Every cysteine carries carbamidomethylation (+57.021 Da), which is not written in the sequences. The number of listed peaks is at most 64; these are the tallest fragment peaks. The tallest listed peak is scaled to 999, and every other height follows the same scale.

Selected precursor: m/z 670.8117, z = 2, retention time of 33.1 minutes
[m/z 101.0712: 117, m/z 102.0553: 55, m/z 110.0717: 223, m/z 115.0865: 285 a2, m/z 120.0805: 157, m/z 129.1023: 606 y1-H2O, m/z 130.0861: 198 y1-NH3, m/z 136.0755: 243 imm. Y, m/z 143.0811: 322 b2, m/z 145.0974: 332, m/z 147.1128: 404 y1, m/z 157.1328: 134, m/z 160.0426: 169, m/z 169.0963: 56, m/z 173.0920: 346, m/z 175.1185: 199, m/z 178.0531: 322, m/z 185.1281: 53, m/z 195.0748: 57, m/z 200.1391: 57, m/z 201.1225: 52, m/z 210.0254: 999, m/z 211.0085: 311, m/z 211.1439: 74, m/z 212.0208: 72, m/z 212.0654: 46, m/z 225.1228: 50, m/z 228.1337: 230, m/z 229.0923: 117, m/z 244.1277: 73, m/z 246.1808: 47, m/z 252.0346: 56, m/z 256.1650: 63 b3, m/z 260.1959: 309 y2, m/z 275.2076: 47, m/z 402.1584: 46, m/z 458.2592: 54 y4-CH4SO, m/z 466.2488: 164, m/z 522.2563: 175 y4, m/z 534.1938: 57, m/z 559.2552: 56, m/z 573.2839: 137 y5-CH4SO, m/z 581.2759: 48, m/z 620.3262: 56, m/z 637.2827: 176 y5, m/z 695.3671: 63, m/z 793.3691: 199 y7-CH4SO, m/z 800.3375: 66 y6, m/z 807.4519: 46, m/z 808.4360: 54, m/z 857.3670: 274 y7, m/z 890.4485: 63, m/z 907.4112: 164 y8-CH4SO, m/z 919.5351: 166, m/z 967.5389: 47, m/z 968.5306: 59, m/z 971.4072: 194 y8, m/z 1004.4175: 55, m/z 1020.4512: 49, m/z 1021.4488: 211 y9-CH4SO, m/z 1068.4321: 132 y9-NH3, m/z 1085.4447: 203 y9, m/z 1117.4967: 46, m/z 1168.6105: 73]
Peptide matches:
1. AAINNGYDM[Oxidation]DIK (prob. 0.99)
PTMs: oxidation on M9; Chemical formula: C56H89N15O21S; Mass error: +0.8 ppm; Explained intensity: 44%; Bonds covered: 9 of 11; Residues whose order the peaks leave open: M9-D10

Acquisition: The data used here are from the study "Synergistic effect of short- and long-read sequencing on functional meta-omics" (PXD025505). The sample: organism: human gut metagenome; material: feces; clinical group: healthy; extract: protein fraction from sequential DNA/RNA/protein extraction, in-gel tryptic digest. The enzyme used for digestion was trypsin. The instrument used was Q Exactive HF.